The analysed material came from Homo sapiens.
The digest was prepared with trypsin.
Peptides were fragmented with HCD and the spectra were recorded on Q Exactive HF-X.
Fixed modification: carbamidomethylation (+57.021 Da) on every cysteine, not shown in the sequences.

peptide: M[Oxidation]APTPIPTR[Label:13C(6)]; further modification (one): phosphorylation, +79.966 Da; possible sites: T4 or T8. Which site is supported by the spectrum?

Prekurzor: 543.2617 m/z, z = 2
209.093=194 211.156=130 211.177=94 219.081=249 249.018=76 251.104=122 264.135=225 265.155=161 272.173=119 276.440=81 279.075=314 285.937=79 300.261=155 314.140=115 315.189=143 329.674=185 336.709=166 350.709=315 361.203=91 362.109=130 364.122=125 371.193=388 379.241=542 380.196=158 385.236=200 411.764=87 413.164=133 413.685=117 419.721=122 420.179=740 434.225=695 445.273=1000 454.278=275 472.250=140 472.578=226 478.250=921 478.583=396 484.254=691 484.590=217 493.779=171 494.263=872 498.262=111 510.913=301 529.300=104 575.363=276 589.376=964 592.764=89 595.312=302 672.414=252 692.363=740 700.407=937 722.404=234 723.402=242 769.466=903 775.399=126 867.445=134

The site of modification is T4; the peptide is M[Oxidation]APT[Phospho]PIPTR[Label:13C(6)]. The ions y(3) at 379.241 and y(5) at 589.376 fit T4 and not T8.

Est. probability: 99%
Fragment ions: 379.241 is y(3), 589.376 is y(5), 867.445 is y(7), 434.225 is y(7)^2, 219.081 is b(2), 672.414 is y(6)-H3PO4, 336.709 is y(6)-H3PO4^2, 769.466 is y(7)-H3PO4, 385.236 is y(7)-H3PO4^2